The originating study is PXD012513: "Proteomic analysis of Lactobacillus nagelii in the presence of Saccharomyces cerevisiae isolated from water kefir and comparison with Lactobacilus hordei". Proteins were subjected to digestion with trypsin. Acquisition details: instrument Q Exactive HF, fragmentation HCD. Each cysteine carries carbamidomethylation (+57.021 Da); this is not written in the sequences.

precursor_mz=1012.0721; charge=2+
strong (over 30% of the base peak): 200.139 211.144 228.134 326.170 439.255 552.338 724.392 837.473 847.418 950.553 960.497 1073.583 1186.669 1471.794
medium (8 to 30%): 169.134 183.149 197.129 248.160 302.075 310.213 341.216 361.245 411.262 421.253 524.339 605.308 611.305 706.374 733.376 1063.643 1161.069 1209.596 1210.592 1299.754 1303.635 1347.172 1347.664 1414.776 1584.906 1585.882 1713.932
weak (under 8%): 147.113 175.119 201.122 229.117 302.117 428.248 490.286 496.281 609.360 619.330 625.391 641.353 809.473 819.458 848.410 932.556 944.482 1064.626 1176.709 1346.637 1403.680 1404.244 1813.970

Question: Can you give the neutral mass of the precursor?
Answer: 2022.130 Da [(m/z − 1.00728) × 2].

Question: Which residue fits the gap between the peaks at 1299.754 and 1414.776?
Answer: Gap of 115.022 observed, consistent with residue mass 115.027 for aspartate (D).

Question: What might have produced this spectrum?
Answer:
#1 LPVELGDLIILNNEELTK, probability 99%

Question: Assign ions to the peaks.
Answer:
- 439.255: b4
- 1073.583: y9
- 1471.794: y13
- 960.497: y8
- 724.392: b7
- 837.473: b8
- 200.139: internal LN-CO
- 326.170: internal PVE
- 211.144: b2
- 847.418: y7
- 950.553: b9
- 1186.669: y10
- 228.134: internal LN
- 552.338: b5
- 183.149: a2
- 341.216: internal ILN
- 1584.906: y14
- 1063.643: b10
- 310.213: b3
- 248.160: y2
- 197.129: internal PV
- 611.305: internal PVELGD
- 1299.754: y11
- 411.262: a4
- 1713.932: y15
- 361.245: y3
- 733.376: y6
- 1414.776: y12
- 706.374: b7-H2O
- 169.134: internal PV-CO
- 490.286: y4
- 809.473: a8
- 496.281: internal PVELG
- 201.122: internal VE-CO
- 819.458: b8-H2O
- 147.113: y1
- 1176.709: b11
- 229.117: internal VE
- 609.360: b6
- 932.556: b9-H2O
- 619.330: y5